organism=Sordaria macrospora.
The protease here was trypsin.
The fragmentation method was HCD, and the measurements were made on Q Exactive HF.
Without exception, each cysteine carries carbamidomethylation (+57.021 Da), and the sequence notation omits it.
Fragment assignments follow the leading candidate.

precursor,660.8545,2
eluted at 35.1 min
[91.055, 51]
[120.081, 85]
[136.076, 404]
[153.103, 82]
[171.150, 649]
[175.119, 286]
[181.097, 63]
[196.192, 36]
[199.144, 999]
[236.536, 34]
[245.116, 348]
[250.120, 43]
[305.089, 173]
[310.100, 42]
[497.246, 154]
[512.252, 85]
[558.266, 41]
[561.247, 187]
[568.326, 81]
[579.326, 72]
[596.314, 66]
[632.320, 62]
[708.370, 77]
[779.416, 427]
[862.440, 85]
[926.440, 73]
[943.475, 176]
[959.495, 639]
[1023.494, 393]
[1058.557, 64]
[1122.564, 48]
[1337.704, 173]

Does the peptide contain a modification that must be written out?
Yes, namely oxidation on M5.

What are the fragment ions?
175.119  y1
579.326  y4
708.370  y5
926.440  y7
1023.494  y8
512.252  y8²⁺
1122.564  y9
199.144  b2
862.440  y7-CH4SO
959.495  y8-CH4SO
171.150  a2
136.076  imm. Y

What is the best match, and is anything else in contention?
VVVPM[Oxidation]AELYQR - 0.99